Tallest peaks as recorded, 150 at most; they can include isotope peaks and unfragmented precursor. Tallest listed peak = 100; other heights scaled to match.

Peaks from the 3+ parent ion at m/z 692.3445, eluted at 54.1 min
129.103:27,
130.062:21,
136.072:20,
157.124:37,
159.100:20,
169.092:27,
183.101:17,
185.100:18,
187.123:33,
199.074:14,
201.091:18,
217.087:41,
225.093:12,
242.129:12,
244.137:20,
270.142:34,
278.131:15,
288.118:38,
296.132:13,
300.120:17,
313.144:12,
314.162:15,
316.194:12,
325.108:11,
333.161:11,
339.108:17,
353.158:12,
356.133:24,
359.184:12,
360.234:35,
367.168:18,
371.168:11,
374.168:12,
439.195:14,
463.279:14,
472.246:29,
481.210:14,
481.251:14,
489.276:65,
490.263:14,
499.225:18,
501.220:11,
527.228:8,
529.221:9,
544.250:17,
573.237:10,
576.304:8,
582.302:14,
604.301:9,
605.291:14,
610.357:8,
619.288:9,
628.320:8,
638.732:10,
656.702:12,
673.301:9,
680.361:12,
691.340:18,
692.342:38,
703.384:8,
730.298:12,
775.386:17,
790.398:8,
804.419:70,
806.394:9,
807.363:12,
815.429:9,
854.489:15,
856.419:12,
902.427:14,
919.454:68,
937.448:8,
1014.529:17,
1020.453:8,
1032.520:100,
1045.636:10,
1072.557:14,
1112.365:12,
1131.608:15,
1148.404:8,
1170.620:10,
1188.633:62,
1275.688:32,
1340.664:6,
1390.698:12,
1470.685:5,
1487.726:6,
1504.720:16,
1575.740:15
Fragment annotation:
* 288.12 = int SEA
* 360.23 = y3+
* 472.25 = y4-NH3+
* 489.28 = y4+
* 604.30 = y5+
* 692.34 = prec+++
* 804.42 = y7+
* 902.43 = y8-NH3+
* 919.45 = y8+
* 1014.53 = y9-H2O+
* 1032.52 = y9+
* 1131.61 = y10+
* 1170.62 = y11-H2O+
* 1188.63 = y11+
* 1390.70 = y13+
* 1487.73 = y14-NH3+
* 1504.72 = y14+
* 1575.74 = y15+
Peptide candidates: {"VSEALANDSGVLDLSDEKGR": "99%"}
Theoretical neutral mass: 2074.0178 Da | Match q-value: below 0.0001 | Protein match: ATP-binding protein (Cgl0772, Q8NSA7) | Position in protein: 29-48 | Taxon: Corynebacterium glutamicum

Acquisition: Sample species: Corynebacterium glutamicum ATCC 13032. The proteins underwent trypsin digestion. Analysis was carried out on TripleTOF 6600.